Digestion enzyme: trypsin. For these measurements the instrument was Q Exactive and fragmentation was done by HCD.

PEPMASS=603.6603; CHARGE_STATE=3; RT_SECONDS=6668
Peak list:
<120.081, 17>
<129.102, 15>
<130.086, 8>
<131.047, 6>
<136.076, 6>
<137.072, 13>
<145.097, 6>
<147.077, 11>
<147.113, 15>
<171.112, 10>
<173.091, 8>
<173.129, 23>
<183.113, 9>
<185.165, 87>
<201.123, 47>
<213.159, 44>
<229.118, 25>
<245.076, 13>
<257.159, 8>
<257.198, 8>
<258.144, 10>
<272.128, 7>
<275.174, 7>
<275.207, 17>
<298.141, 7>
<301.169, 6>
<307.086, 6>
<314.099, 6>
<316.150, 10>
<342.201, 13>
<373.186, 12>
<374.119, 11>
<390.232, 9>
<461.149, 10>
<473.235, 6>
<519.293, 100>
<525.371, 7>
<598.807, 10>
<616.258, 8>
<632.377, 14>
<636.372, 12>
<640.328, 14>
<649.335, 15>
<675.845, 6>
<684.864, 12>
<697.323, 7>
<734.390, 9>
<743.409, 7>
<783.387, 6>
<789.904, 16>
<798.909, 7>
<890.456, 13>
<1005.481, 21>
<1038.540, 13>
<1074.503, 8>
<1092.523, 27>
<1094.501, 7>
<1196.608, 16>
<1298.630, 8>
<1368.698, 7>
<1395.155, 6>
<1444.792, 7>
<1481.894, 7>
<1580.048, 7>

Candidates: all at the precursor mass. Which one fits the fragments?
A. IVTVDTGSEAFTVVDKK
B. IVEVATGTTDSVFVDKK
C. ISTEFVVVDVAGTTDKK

Answer: B

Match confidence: very strong, 99%
Explained peaks:
147.113	y1
275.207	y2
390.232	y3
636.372	y5
1038.540	y9
1196.608	y11
598.807	y11++
649.335	y12++
1368.698	y13
684.864	y13++
734.390	y14++
798.909	y15++
213.159	b2
342.201	b3
129.102	y1-H2O
130.086	y1-NH3
257.198	y2-H2O
640.328	y12-H2O++
675.845	y13-H2O++
789.904	y15-H2O++
185.165	a2
120.081	F immonium
Probably co-isolated: LSDEEIPFQK, 2+, precursor 603.31. Ions: b2 201.123, b3 316.150, y4 519.293, y5 632.377, y7 890.456, y8 1005.481, y9 1092.523